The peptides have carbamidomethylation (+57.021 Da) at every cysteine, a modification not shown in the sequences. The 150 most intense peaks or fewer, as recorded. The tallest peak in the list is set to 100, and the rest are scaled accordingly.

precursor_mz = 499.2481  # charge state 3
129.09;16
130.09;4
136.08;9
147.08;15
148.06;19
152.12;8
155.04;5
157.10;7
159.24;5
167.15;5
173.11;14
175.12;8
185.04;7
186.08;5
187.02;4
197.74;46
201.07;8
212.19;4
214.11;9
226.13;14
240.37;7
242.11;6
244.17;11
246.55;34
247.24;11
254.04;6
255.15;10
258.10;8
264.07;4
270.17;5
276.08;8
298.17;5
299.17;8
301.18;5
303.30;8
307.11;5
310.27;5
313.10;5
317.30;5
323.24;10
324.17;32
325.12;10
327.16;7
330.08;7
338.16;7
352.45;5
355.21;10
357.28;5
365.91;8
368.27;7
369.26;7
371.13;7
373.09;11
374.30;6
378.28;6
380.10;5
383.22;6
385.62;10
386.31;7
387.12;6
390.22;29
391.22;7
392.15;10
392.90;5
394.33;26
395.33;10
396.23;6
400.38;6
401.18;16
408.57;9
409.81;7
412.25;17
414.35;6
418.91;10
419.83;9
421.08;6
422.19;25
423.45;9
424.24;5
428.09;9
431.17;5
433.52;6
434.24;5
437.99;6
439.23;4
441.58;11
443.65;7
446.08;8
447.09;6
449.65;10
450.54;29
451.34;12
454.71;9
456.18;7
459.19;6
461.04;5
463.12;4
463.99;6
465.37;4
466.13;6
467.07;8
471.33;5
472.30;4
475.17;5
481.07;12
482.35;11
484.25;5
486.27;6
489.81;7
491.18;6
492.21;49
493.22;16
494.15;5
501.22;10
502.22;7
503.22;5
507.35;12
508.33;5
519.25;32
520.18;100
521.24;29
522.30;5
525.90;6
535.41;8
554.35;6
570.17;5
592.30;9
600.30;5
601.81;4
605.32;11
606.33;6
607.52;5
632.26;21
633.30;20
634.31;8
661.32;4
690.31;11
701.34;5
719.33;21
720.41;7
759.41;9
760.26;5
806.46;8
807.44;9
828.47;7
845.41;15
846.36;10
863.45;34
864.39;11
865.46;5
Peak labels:
129.09: a1 or y1-H2O
147.08: y1
226.13: b2-H3PO4
276.08: y2
323.24: b3-H3PO4
324.17: b2
390.22: y3
391.22: y3 isotope
422.19: b4-H3PO4
492.21: a4
519.25: y4
520.18: b4
521.24: b4 isotope
592.30: b6-H3PO4
605.32: a5
632.26: y5
690.31: b6
719.33: y6
720.41: y6 isotope
806.46: y7
863.45: y8
Ranked matches:
* RS(ph)PVIGSSLENEK: 99%
Modified residues: phosphorylation on S2
Formula: C59H103N18O25P
Bond coverage: 10 of 12
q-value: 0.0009
Protein match: Purine-cytosine permease FCY2 (FCY2, P17064)
Position in protein: 17-29
Precursor neutral mass: 1494.722 Da
Order taken from the database: R1-S2, P3-V4

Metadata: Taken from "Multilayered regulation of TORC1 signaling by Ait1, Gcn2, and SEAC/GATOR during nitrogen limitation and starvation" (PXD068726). Sample organism: Saccharomyces cerevisiae. The proteins underwent trypsin digestion. Spectrometer: Orbitrap Fusion Lumos. Fragment tolerance: 0.5 m/z.